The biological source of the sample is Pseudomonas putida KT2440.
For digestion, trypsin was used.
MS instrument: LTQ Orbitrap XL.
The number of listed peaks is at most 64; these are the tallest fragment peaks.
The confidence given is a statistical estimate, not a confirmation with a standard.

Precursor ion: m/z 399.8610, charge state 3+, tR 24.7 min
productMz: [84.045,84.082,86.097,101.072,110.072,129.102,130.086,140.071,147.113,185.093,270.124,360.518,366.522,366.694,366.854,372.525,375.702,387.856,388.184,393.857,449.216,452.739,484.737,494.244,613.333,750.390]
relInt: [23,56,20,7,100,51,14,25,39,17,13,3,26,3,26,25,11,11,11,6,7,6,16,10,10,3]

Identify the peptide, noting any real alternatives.
QTAM(+15.99)HSELHK
Posterior probability: 0.99
Runners-up: none in contention

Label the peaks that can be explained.
mz,ion
84.045,imm E-18
84.082,imm K-17
86.097,imm L/I
101.072,a1
110.072,imm H
129.102,y1-18
130.086,y1-17
147.113,y1
366.694,y6-18^2+
375.702,y6^2+
393.857,p-18^3+
449.216,y7^2+
452.739,y8-64^2+
484.737,y8^2+
613.333,y5
750.390,y6

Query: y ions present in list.
y1, y5, y6, y7 and y8.